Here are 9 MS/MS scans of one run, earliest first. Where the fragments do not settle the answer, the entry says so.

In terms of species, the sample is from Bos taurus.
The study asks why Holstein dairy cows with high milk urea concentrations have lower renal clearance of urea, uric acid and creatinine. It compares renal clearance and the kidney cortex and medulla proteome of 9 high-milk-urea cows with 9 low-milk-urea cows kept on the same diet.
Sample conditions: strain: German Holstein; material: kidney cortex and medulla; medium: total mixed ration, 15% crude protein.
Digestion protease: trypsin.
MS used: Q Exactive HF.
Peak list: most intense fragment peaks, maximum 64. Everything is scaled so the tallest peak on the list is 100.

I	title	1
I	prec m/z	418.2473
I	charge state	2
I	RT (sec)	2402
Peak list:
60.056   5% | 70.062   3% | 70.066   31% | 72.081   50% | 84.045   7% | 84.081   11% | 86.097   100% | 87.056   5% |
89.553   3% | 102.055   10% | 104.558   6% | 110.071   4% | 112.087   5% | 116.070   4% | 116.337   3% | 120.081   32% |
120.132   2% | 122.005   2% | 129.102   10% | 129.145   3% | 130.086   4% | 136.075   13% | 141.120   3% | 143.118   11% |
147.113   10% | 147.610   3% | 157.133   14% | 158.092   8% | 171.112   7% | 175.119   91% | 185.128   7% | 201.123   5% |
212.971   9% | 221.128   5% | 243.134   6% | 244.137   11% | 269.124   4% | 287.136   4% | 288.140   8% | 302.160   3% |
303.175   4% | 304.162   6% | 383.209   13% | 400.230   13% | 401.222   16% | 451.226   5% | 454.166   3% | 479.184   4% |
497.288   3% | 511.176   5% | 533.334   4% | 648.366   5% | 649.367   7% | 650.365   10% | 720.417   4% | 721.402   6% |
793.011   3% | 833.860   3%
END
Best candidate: unidentified

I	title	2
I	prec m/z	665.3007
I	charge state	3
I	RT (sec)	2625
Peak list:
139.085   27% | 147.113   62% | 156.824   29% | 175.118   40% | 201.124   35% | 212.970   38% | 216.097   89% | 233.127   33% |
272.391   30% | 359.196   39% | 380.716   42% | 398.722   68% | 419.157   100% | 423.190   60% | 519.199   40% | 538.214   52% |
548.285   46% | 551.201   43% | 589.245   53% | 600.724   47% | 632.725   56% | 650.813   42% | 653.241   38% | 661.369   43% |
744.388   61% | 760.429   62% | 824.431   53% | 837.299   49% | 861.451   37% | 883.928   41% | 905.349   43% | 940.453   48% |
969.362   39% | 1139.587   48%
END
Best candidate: unknown

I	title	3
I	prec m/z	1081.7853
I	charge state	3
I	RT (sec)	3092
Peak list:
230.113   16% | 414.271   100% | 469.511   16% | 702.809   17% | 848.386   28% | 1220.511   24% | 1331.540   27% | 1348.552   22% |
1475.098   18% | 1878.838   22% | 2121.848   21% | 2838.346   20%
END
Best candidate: QEFDVM[Oxidation]EDHAQGDYTLQDQEGDM[Oxidation]DPGLK - 60%; or something else - 40%
Peak labels: {"y4": 414.271, "y8": 848.386, "y11": 1220.511, "y12": 1348.552, "y12-NH3": 1331.540, "b18-NH3": 2121.848, "a2": 230.113}

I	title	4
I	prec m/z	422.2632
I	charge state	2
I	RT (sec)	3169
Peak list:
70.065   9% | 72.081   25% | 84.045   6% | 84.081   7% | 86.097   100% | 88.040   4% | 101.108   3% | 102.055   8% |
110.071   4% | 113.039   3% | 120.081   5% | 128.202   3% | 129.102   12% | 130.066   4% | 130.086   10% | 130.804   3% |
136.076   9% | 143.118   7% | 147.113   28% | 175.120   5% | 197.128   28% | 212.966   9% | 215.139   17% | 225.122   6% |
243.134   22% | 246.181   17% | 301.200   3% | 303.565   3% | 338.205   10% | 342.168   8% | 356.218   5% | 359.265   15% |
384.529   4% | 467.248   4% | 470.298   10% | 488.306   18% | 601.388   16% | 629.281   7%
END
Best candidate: ELLEIVK - 85%; or something else - 15%
Peak labels: {"y1": 147.113, "y2": 246.181, "y3": 359.265, "y4": 488.306, "y5": 601.388, "y5²⁺": 301.200, "b2": 243.134, "b3": 356.218, "y1-H2O": 129.102, "y1-NH3": 130.086, "y4-H2O": 470.298, "b2-H2O": 225.122, "b3-H2O": 338.205, "b4-H2O": 467.248, "a1": 102.055, "a2": 215.139, "imm(V)": 72.081, "imm(E-H2O)": 84.045, "imm(K-NH3)": 84.081, "imm(L/I)": 86.097, "imm(K)": 101.108}

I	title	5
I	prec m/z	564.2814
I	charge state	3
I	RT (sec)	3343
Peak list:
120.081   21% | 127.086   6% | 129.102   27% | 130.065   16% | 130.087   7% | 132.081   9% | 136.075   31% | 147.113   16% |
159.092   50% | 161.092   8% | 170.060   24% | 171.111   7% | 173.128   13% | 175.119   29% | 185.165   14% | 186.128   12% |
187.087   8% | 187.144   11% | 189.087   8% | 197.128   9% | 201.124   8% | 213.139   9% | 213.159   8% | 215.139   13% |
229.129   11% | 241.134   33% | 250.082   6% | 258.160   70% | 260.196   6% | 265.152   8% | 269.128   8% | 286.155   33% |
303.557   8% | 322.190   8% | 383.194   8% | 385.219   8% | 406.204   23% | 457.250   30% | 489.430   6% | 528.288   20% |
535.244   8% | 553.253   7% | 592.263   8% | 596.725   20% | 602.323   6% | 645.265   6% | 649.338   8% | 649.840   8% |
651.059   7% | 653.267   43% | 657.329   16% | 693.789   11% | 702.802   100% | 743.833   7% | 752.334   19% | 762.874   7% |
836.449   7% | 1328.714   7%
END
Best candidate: no confident match

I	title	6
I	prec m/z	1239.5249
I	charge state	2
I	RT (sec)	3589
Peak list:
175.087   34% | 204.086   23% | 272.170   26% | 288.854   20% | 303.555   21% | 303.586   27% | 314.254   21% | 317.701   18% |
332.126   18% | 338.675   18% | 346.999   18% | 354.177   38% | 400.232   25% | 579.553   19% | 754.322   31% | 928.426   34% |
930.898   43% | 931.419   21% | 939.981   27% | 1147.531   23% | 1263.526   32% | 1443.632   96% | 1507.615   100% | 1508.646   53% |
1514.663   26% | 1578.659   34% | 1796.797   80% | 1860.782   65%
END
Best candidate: no peptide assigned

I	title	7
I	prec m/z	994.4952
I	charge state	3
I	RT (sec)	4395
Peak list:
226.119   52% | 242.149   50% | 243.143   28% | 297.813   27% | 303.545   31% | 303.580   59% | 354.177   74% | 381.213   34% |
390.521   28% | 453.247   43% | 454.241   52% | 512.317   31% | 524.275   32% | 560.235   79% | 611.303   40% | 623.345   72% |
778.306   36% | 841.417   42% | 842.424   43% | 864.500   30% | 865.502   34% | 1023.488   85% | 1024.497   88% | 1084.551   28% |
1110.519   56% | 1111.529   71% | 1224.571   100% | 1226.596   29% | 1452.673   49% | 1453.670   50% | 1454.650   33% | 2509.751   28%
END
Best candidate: no peptide assigned

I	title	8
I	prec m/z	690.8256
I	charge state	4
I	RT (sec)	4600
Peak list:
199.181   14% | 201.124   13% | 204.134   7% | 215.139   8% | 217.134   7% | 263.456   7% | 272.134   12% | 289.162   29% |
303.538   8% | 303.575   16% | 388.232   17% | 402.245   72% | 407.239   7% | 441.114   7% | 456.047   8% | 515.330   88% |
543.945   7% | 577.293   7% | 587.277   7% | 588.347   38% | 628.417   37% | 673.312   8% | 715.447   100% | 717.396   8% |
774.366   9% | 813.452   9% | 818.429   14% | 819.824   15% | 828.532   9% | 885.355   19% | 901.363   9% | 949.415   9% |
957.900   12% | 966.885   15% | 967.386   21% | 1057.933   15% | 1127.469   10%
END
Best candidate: not identified

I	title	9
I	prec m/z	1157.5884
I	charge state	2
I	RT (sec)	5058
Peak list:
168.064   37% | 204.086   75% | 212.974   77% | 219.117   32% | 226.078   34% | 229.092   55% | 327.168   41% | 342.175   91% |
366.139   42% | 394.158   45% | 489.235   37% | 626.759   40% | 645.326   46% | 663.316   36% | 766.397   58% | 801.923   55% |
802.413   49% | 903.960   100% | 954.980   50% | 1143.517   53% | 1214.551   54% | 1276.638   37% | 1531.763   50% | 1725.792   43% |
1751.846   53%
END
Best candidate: no peptide assigned